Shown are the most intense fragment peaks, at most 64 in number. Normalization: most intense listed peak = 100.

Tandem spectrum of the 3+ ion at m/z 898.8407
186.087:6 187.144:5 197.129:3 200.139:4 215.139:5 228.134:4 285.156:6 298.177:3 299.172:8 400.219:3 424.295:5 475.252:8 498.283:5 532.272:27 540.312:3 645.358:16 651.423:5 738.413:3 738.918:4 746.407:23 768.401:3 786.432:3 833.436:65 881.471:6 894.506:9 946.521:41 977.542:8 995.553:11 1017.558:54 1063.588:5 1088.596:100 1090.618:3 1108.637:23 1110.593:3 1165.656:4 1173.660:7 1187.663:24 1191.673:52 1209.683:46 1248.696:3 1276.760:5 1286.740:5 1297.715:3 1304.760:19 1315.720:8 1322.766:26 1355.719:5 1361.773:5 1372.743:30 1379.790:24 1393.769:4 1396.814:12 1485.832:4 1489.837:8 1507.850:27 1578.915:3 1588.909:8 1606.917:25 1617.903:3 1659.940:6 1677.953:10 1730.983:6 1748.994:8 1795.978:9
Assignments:
- internal GQ, 186.087
- internal TL-CO, 187.144
- internal PV, 197.129
- internal NL-CO, 200.139
- internal TL, 215.139
- internal NL, 228.134
- internal NLG, 285.156
- internal IGQ, 299.172
- internal TIGQ, 400.219
- b4, 424.295
- y4, 475.252
- b10(2+), 498.283
- y5, 532.272
- y6, 645.358
- b6, 651.423
- y7, 746.407
- y8, 833.436
- b9, 894.506
- y9, 946.521
- b10-H2O, 977.542
- b10, 995.553
- y10, 1017.558
- y11, 1088.596
- b11-H2O, 1090.618
- b11, 1108.637
- y12, 1187.663
- b12-H2O, 1191.673
- b12, 1209.683
- y13-H2O, 1297.715
- b13-H2O, 1304.760
- y13, 1315.720
- b13, 1322.766
- y14-NH3, 1355.719
- b14-H2O, 1361.773
- y14, 1372.743
- b14, 1379.790
- y15, 1485.832
- b15-H2O, 1489.837
- b15, 1507.850
- a16, 1578.915
- b16-H2O, 1588.909
- b16, 1606.917
- b17-H2O, 1659.940
- b17, 1677.953
- b18-H2O, 1730.983
- b18, 1748.994
Likeliest peptide: KPVVNLGGETLTIGQVAAISTIGNS[Formyl]VK
Confidence: high
Close rivals: none close
Mods: formylation on S25; Monoisotopic mass: 2693.4963 Da; Share of listed intensity explained: 90%; Cleavages seen: 17 of 26; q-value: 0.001

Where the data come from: The origin of the sample is Arabidopsis thaliana. Sample details: strain: Col-0; material: root; treatment: biotin 150 µM, 1 h; extract: streptavidin pull-down of biotinylated proteins. The protease used was trypsin. Acquisition instrument: Q Exactive HF. Multiply charged fragments may be listed at their singly charged m/z, since the data were charge-deconvoluted.